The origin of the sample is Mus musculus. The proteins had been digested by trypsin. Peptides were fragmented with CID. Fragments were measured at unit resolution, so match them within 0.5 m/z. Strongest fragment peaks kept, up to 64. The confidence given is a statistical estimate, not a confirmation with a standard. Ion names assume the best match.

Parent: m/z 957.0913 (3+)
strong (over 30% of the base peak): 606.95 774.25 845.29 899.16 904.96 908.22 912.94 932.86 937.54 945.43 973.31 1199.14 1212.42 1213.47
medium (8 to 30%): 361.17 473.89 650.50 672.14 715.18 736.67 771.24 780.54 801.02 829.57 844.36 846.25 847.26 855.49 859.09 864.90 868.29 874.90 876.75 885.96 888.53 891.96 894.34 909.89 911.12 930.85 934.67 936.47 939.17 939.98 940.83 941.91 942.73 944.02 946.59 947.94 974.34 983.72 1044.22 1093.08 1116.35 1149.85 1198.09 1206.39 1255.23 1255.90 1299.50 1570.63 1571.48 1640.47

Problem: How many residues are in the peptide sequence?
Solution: Residues: 24.

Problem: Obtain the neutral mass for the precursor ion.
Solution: In daltons, 2868.252, from (m/z − 1.00728) × 3.

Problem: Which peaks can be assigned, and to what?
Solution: 912.94 -> b15++, 606.95 -> y11++, 973.31 -> y8 or b7, 845.29 -> b6, 1212.42 -> y11, 774.25 -> b5, 780.54 -> b13-H3PO4++, 939.98 -> b16-H2O++ or y17-H2O++, 1299.50 -> y12, 1255.23 -> b21++ or b9, 715.18 -> y6 or y13++, 361.17 -> y3, 650.50 -> y12++, 736.67 -> b12-H3PO4++, 1149.85 -> b20-H3PO4++, 1206.39 -> b21-H3PO4++, 844.36 -> y7, 1093.08 -> b19-H3PO4++, 1640.47 -> b13-NH3

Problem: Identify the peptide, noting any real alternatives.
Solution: [TMT6plex]-DSDQVAQS[Phospho]DGEESPAAEEQLLGER
Confidence in the match: strong, 90%
Close rivals: [TMT6plex]-DSDQVAQSDGEES[Phospho]PAAEEQLLGER, very weak, 5%
The doubt is over which residue is modified.

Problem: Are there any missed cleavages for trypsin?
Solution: Missed sites: 0.

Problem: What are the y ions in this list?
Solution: y3, y7, y11 and y12.